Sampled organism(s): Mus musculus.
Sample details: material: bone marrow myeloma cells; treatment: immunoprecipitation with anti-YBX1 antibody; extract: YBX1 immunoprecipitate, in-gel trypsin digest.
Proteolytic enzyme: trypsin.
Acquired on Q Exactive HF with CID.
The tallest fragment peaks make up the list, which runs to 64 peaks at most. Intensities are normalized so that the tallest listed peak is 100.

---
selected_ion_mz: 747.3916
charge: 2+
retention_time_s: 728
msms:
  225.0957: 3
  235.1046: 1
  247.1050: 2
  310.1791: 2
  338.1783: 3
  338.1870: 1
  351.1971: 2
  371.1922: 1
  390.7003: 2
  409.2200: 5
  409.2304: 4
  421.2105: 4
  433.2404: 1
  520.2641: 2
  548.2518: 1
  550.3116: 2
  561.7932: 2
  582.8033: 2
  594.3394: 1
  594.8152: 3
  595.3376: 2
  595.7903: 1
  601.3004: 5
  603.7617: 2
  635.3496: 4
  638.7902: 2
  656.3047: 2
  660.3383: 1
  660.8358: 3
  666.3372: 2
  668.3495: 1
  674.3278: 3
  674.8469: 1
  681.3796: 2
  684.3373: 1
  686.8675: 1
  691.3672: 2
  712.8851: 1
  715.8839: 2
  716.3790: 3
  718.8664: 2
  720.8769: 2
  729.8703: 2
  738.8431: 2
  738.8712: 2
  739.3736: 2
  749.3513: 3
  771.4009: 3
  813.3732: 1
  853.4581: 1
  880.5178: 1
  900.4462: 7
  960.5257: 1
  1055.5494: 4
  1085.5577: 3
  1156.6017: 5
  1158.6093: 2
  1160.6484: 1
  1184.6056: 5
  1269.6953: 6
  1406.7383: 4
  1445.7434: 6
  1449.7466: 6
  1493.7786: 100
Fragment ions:
310.18	y(2)
601.30	y(4)
771.40	y(6)
900.45	y(7)
1085.56	y(8)
1156.60	y(9)
1269.70	y(10)
635.35	y(10) 2+
1406.74	y(11)
225.10	b(2)
338.18	b(3)
409.22	b(4)
594.34	b(5)
390.70	b(7) 2+
1184.61	b(10)
674.33	b(11) 2+
421.21	y(3)-NH3
520.26	b(9)-NH3 2+
738.87	prec-NH3 2+
1493.78	prec
739.37	prec-NH3 2+ isotope
Leading candidate: SHLAK(cam)EGLYQYK (fairly high)
Molecular formula: C68H104N18O20
Calculated monoisotopic mass: 1492.7674 Da
Precursor error: +0.8 ppm
Explained intensity: 65%
Backbone bonds with an ion: 10 of 11
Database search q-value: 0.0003
Taxon: Mus musculus
Neutral mass: 1492.769 Da
Order not fixed by the main ion series: Y9-Q10